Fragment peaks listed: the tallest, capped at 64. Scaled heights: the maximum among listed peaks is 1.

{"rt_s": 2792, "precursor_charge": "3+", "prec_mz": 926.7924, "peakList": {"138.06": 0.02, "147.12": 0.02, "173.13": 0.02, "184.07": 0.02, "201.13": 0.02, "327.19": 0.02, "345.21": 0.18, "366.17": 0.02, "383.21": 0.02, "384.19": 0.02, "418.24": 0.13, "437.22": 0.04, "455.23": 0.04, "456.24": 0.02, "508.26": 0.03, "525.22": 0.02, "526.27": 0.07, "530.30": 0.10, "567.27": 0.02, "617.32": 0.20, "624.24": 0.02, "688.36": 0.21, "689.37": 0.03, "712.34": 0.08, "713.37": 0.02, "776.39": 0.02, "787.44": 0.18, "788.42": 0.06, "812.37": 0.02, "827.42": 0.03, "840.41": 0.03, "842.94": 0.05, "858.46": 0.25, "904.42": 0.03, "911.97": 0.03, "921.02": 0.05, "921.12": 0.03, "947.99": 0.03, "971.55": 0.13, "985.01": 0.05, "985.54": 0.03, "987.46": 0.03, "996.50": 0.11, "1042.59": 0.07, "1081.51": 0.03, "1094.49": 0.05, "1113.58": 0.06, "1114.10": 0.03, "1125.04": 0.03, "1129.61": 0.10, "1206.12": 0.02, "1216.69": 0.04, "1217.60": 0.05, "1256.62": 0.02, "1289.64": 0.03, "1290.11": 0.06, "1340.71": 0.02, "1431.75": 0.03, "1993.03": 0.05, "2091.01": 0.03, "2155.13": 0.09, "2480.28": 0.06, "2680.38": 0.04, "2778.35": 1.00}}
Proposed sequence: TVS(+79.97)GGAAWQRPGVTNSSALAVASGQPTK (possible); alternatively T(+79.97)VSGGAAWQRPGVTNSSALAVASGQPTK (unlikely)
The fragments leave the site open.
Precursor neutral mass: 2777.355 Da
Labelled peaks (first sequence): 345.21: y3+, 530.30: y5+, 617.32: y6+, 688.36: y7+, 787.44: y8+, 858.46: y9+, 971.55: y10+, 1042.59: y11+, 1129.61: y12+, 1431.75: y15+, 842.94: y18++, 985.01: y20++, 2155.13: y21+, 1113.58: y22++, 1206.12: y25++, 1289.64: y26++, 624.24: b7+, 1094.49: b10+, 904.42: b18++, 2091.01: b21+, 1081.51: b22++, 1125.04: b23++, 456.24: y4-NH3+, 2480.28: y26-H3PO4+, 384.19: b5-H3PO4+, 455.23: b6-H3PO4+, 526.27: b7-H3PO4+, 712.34: b8-H3PO4+, 840.41: b9-H3PO4+, 996.50: b10-H3PO4+, 776.39: b16-H3PO4++, 911.97: b19-H3PO4++, 987.46: b20-H2O++, 1993.03: b21-H3PO4+, 173.13: a2+, 921.12: parent-NH3+++, 2778.35: parent+

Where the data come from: Conditions of this sample: organism: Physcomitrella patens. enzyme=trypsin. Instrument of acquisition: TripleTOF 5600.